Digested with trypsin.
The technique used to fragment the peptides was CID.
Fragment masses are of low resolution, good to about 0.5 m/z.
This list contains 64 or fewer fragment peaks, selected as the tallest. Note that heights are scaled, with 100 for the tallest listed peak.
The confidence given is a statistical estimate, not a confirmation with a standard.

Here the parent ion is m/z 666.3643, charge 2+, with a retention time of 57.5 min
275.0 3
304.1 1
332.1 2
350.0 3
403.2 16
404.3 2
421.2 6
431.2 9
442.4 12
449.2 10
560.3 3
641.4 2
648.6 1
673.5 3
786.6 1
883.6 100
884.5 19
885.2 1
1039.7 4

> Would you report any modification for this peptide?
Negative.

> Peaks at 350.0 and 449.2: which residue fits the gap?
Between the peaks lies a gap of 99.2, matching valine (V), for which the residue mass is 99.1.

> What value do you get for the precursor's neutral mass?
1330.714 Da, where the mass equals 2 times (m/z − 1.00728).

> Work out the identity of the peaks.
- b2-H2O, 275.0
- b3-H2O, 332.1
- b3, 350.0
- a4, 421.2
- b4-H2O, 431.2
- y9(2+), 442.4
- b4, 449.2
- y6, 560.3
- b6-H2O, 641.4
- y7, 673.5
- y9, 883.6
- y9+i, 884.5
- y11, 1039.7

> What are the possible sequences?
1) EYGVPIIADGGIK (confident, 99%)

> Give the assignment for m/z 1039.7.
The peak at m/z 1039.7 comes from y11, that is, the last 11 residues (GVPIIADGGIK), charge 1+.

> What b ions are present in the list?
b3 and b4.